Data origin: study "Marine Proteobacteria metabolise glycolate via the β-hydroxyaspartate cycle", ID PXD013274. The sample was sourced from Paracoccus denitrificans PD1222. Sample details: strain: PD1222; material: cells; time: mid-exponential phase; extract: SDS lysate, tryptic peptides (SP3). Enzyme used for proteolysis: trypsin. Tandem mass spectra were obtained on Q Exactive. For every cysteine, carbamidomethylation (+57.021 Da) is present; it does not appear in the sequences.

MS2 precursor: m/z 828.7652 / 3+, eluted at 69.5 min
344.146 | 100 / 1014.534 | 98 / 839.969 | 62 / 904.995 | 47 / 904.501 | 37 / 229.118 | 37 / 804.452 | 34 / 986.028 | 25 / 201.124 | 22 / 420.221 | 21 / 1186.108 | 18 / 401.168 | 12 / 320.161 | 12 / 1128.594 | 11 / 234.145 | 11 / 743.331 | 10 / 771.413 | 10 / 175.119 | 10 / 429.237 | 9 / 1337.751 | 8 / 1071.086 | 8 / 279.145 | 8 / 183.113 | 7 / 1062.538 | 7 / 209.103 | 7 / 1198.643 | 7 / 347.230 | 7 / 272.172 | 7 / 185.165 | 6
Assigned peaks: b3+ 344.146, y20++ 1014.534, y17++ 839.969, y18++ M+1 904.995, y18++ 904.501, b2+ 229.118, y16++ 804.452, y19++ 986.028, a2+ 201.124, y4+ 420.221, y23++ 1186.108, int(DDLG) 401.168, y22++ 1128.594, y7+ 771.413, y1+ 175.119, y13+ 1337.751, y21++ 1071.086, y5++ 279.145
Best hit: LDDLGYEAGGRPVLSGITLHSSAR
ID confidence: near certain, 99%
Not ruled out: none
Matched intensity: 86% | Bonds covered: 13 of 23 | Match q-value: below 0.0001 | Organism: Paracoccus denitrificans | Stretches of unproven order: G9-R11, P12-I17, T18-L19, S21-A23